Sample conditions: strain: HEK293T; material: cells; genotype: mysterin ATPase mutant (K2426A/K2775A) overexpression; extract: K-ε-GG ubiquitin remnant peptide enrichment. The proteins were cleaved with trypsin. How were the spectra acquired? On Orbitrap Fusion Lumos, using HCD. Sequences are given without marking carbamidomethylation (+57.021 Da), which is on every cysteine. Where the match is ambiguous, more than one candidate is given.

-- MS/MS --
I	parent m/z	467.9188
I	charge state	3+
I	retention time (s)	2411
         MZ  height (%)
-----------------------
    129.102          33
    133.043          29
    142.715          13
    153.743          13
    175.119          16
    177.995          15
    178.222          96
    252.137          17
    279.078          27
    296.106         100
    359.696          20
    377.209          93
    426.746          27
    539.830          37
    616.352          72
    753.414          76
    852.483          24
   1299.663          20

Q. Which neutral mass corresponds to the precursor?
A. Neutral mass: 1400.735 Da; formula: (m/z − 1.00728) × 3.

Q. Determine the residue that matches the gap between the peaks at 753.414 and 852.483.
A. It works out to 99.069, which fits valine (V) (residue mass 99.068).

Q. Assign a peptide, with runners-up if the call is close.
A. CYLLVHQAK(gg)R
Estimated confidence: 0.99

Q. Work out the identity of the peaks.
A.
133.043  a1+
175.119  y1+
296.106  a2+
377.209  y5++
426.746  y6++
539.830  y8++
616.352  y4+
753.414  y5+
852.483  y6+